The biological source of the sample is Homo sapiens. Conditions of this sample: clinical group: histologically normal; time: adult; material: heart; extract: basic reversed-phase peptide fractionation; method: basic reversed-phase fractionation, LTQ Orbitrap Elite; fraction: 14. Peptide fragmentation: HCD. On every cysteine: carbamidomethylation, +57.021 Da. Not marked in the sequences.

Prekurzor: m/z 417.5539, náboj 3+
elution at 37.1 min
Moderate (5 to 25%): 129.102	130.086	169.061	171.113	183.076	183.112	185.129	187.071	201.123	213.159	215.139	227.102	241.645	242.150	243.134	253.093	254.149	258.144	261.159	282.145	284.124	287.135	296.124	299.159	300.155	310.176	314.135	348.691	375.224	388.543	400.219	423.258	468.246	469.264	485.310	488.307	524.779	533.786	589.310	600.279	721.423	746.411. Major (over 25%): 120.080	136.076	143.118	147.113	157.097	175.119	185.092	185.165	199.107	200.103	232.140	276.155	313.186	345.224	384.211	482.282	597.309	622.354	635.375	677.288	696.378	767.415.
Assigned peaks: 175.119 [y1]; 767.415 [y7]; 482.282 [y4]; 597.309 [y5]; 143.118 [internal GI-CO]; 157.097 [a2]; 696.378 [y6]; 384.211 [y7^2+]; 345.224 [y3]; 232.140 [y2]; 199.107 [internal PE-CO]; 185.092 [b2]; 171.113 [internal GI]; 227.102 [internal PE]; 187.071 [internal EG]; 469.264 [y9^2+]; 241.645 [y4^2+]; 299.159 [y5^2+]; 242.150 [internal GIA]; 524.779 [y10-H2O^2+]; 348.691 [y6^2+]; 284.124 [internal PEG]; 388.543 [y11^3+]; 282.145 [internal EGI-H2O]; 300.155 [internal EGI]; 533.786 [y10^2+]; 253.093 [internal DH]; 296.124 [b3-H2O]; 185.129 [internal IA]; 169.061 [internal EG-H2O]; 468.246 [internal PEGIA]; 314.135 [b3]
Possible identities:
  SPEGIAVDHLGR: confident
PTMs: none | Chemical formula: C53H87N17O18 | Calculated monoisotopic mass: 1249.6415 Da | Mass error: -1.3 ppm | Explained intensity: 59% | Cleavages seen: 10 of 11 | Protein: Nidogen-1 (NID1, P14543) | Protein positions: 1022-1033 | Organism: Homo sapiens | Observed mass: 1249.640 Da | Order not fixed by the main ion series: G4-I5